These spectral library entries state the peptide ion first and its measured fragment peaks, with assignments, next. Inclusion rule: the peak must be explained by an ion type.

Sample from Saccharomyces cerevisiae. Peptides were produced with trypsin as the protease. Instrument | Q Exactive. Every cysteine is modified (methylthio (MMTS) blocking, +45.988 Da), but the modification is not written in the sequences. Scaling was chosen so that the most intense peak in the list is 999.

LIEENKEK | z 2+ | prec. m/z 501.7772
84.082 75 imm(K-NH3)
86.097 999 imm(L/I)
129.102 217 y_1-H2O
147.113 72 y_1
199.180 858 a_2
227.175 70 b_2
276.156 105 y_2
647.335 93 y_5
776.378 707 y_6
889.460 80 y_7
Chance of being right: 95%

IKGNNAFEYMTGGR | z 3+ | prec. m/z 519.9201
120.081 999 imm(F)
136.076 903 imm(Y)
158.092 101 y_1-NH3
175.119 309 y_1
232.139 101 y_2
289.162 288 y_3
372.204 100 y_4-H2O
390.209 700 y_4
598.332 200 b_6
684.310 461 y_6
813.351 254 y_7
874.441 205 b_8
960.427 104 y_8
Chance of being right: 99%

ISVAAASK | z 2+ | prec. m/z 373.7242
72.081 405 imm(V)
84.081 68 imm(K-NH3)
86.097 999 imm(L/I)
129.102 177 y_1-H2O
130.086 31 y_1-NH3
143.081 11 internal AA
143.117 35 internal VA-CO
147.113 91 y_1
171.113 10 internal VA
173.128 137 a_2
183.114 12 b_2-H2O
187.107 12 internal SV
201.123 84 b_2
214.118 11 internal AAA
234.144 89 y_2
242.149 26 internal VAA
258.145 47 internal SVA
305.181 68 y_3
329.180 36 internal SVAA
376.217 62 y_4
447.255 129 y_5
546.321 113 y_6
633.354 219 y_7
Chance of being right: 99%

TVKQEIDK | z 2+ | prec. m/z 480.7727
72.081 196 imm(V)
84.045 98 imm(E-H2O)
84.081 728 imm(K-NH3)
86.097 750 imm(L/I)
101.071 198 imm(Q)
129.102 918 y_1-H2O
130.086 303 y_1-NH3
147.112 543 y_1
173.128 999 a_2
201.122 172 b_2
262.139 104 y_2
380.713 182 y_6++
504.266 65 y_4
614.313 181 y_5-H2O
632.323 231 y_5
760.420 575 y_6
Chance of being right: 99%

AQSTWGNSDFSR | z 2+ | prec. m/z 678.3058
101.072 35 imm(Q)
120.081 123 imm(F)
159.092 218 imm(W)
175.119 154 y_1
183.077 521 b_2-NH3
200.104 719 b_2
216.098 38 internal QS
235.109 41 internal FS
262.153 47 y_2
269.126 94 b_3-H2O
270.109 41 b_3-NH3
287.135 138 b_3
370.172 129 b_4-H2O
409.221 286 y_3
524.247 46 y_4
611.281 182 y_5
725.322 160 y_6
782.345 999 y_7
968.427 667 y_8
1069.470 376 y_9
1139.477 93 y_10-NH3
1156.503 999 y_10
Chance of being right: 90%